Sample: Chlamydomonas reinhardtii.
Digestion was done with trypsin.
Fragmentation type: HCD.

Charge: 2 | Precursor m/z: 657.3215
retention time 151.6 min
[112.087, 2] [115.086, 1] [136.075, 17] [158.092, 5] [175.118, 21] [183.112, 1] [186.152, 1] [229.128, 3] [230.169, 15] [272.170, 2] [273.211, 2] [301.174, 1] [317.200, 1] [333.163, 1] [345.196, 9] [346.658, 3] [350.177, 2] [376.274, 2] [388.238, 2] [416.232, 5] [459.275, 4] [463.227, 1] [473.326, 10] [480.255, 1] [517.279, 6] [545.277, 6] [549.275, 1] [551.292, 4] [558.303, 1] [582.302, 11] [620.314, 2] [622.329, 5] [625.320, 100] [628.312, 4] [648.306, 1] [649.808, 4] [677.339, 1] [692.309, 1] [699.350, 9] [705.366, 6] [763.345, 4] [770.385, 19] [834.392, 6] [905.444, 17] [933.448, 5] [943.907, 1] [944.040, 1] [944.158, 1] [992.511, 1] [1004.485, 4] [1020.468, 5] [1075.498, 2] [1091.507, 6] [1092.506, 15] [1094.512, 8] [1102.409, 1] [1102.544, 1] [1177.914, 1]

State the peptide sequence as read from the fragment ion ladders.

The precursor is at m/z 657.3215, its charge is 2+, and its neutral mass is 1312.628 Da.

In the y series, reading runs from the C-terminus and begins at water plus a proton (19.018):
y1 175.118: +156.100 = R
y? 480.255: +305.137 = a gap that this step does not resolve
y? 551.292: +71.037 = A
y? 622.329: +71.037 = A
The whole peptide (MH+) lies 691.31 above the last y ion, matching a gap that this step does not resolve

b ladder, read from the N-terminal end, beginning with a proton (1.007):
b1 345.196: +344.189 = D with the terminal +229.16
b2 416.232: +71.036 = A
b3 545.277: +129.045 = E
b4 692.309: +147.032 = M(+15.99)
b5 763.345: +71.036 = A

Result: [+229.1629]-DAEM[+15.9949]AA[gap 305.137]R, incomplete where a mass is shown.

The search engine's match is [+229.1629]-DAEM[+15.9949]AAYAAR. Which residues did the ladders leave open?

YAA accounts for the 305.137 gap (calc. 305.138).
The whole peptide comes to 1312.628 Da, against 1312.628 measured.

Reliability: very high
Fragment annotation: 625.320 = p-CH4SO++; 175.118 = y1; 770.385 = b6-CH4SO; 905.444 = y9-CH4SO; 136.075 = imm(Y); 230.169 = intact tag; 345.196 = b1; 699.350 = b5-CH4SO; 545.277 = b3; 517.279 = a3; 705.366 = y7-CH4SO; 158.092 = y1-NH3; 933.448 = b7-CH4SO; 622.329 = y6; 416.232 = b2; 1004.485 = b8-CH4SO; 628.312 = b4-CH4SO; 763.345 = b5; 551.292 = y5; 229.128 = y2-NH3; 112.087 = imm(R-NH3); 388.238 = a2; 317.200 = a1; 480.255 = y4; 692.309 = b4; 463.227 = y4-NH3